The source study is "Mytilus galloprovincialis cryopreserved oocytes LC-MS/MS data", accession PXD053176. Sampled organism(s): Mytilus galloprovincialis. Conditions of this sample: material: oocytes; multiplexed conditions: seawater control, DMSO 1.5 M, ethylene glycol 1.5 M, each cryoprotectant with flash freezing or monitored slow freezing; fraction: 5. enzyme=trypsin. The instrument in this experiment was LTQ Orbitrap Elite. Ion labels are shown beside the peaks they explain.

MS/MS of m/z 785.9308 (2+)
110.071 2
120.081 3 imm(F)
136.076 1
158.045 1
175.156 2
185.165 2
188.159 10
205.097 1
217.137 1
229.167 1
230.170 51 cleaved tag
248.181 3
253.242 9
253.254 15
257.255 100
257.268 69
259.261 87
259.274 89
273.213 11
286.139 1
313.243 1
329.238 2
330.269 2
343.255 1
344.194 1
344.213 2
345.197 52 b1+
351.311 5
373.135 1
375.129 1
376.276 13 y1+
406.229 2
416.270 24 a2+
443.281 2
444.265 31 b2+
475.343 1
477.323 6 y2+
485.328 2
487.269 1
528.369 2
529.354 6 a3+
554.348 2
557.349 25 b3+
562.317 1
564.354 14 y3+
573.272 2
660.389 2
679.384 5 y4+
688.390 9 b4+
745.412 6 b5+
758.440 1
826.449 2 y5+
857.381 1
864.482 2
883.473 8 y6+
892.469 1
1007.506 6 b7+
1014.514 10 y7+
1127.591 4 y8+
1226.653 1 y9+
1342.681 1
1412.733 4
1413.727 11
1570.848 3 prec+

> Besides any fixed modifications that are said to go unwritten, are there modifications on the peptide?
Yes. On the peptide: a TMT 6/10/11-plex tag on the N-terminus and a TMT 6/10/11-plex tag on K10.

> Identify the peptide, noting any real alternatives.
1) [TMT6plex]-DVIMGFDSTK[TMT6plex] | 0.99